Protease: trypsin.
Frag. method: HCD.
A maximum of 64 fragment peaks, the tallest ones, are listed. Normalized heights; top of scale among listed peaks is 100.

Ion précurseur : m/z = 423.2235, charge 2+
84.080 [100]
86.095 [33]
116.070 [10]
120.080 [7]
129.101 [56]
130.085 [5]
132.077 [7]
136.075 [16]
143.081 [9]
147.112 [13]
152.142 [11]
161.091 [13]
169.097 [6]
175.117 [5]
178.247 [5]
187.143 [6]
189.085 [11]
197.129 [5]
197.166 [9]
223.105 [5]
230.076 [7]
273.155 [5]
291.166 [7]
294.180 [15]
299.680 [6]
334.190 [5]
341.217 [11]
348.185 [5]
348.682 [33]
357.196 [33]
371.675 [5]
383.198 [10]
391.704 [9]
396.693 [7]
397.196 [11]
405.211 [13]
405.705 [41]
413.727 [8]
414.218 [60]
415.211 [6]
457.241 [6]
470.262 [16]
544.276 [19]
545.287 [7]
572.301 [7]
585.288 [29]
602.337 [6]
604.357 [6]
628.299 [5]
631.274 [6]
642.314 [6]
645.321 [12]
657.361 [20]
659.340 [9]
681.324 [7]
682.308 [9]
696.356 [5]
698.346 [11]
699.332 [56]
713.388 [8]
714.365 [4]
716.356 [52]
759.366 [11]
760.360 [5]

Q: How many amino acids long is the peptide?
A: Number of residues: 7.

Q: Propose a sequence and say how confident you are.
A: STISYFK
Probability correct: 95%

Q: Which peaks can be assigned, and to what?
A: 84.080: imm K-NH3, 86.095: imm L/I, 120.080: imm F, 129.101: y1-H2O, 130.085: y1-NH3, 136.075: imm Y, 147.112: y1, 161.091: a2, 189.085: b2, 294.180: y2, 414.218: parent-H2O++, 457.241: y3, 544.276: y4, 657.361: y5, 681.324: b6-H2O, 699.332: b6

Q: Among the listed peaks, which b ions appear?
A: b2 and b6.